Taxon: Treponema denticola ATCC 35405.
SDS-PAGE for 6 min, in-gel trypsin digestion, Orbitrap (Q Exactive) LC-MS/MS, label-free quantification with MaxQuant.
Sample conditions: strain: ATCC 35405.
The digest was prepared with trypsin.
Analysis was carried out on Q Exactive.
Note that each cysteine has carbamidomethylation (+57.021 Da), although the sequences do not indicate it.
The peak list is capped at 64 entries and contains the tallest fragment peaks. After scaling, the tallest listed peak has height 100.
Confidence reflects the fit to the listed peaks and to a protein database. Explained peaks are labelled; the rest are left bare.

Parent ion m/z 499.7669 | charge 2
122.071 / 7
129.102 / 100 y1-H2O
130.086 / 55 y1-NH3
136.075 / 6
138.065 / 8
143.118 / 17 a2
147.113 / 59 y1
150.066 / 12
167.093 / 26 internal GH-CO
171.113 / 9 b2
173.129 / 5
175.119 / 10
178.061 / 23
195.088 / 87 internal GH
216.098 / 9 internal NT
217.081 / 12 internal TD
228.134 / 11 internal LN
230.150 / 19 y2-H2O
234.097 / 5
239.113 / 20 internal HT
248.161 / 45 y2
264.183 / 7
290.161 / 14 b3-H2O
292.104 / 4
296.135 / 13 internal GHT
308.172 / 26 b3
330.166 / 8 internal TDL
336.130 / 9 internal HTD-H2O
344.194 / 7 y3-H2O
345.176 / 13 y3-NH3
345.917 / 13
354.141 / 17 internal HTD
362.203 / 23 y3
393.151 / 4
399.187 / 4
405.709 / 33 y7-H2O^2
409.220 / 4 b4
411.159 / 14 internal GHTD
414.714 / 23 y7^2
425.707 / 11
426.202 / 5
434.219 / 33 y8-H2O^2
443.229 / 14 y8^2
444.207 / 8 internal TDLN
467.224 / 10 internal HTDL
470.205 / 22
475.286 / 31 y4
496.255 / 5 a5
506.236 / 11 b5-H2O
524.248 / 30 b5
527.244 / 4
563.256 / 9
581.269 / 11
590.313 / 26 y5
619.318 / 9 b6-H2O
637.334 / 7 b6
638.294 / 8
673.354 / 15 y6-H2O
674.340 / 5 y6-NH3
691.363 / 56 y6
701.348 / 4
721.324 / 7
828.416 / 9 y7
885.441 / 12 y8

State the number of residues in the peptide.
It contains 9 residues.

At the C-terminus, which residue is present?
K, lysine.

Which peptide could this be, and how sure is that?
1) IGHTDLNTK	99%